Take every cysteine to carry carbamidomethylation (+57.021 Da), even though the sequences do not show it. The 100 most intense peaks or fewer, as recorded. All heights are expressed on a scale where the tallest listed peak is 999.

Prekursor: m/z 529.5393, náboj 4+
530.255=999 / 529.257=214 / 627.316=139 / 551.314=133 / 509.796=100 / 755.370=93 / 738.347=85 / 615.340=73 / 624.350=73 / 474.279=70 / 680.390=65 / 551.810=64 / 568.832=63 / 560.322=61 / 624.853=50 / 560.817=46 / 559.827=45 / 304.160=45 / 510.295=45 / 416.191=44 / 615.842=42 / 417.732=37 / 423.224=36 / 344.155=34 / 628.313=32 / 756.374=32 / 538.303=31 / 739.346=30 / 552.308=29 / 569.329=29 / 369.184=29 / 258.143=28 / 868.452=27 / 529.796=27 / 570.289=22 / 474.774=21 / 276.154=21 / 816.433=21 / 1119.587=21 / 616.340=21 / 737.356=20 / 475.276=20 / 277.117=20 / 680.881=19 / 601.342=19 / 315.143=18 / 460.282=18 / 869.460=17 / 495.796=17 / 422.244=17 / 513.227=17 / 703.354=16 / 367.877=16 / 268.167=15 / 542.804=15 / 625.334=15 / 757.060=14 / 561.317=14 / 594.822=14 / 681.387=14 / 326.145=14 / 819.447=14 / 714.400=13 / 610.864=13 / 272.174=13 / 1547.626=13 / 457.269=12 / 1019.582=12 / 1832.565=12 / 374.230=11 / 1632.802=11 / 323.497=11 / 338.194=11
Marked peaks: 276.15 [y2]; 423.22 [y3]; 570.29 [y4]; 627.32 [y5]; 755.37 [y6]; 868.45 [y7]; 680.39 [b6]; 417.73 [b8(2+)]; 474.28 [b9(2+)]; 509.80 [b10(2+)]; 560.32 [b11(2+)]; 624.35 [b12(2+)]; 680.88 [b13(2+)]; 258.14 [y2-18]; 737.36 [y6-18]; 738.35 [y6-17]; 369.18 [y6-18(2+)]; 551.31 [b11-18(2+)]; 615.34 [b12-18(2+)]; 268.17 [internal PGL]; 277.12 [internal FE]; 510.30 [b10(2+) 13C]; 551.81 [b11-18(2+) 13C]; 552.31 [b11-18(2+) 13C2]; 615.84 [b12-18(2+) 13C]; 616.34 [b12-18(2+) 13C2]; 624.85 [b12(2+) 13C]; 681.39 [b13(2+) 13C]; 739.35 [y6-17 13C]; 756.37 [y6 13C]; 869.46 [y7 13C]
First choice: KPGFIHPGLATQLQGFFEK [about even]; alternatively KPGFLHPGLATQLQGFFEK [about even]
Mass alone cannot separate the I and L versions.

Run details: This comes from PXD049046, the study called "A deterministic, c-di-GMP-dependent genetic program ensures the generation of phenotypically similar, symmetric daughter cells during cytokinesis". The biological material was derived from Myxococcus xanthus. Conditions of this sample: material: cells; treatment: biotin 100 µM and cephalexin 35 µg/ml; time: 4 h; medium: 1% CTT liquid medium; extract: streptavidin enrichment of biotinylated proteins, on-bead tryptic digest. Digestion of the proteins employed trypsin. Tandem mass spectra were obtained on Orbitrap Exploris 480 by means of HCD fragmentation.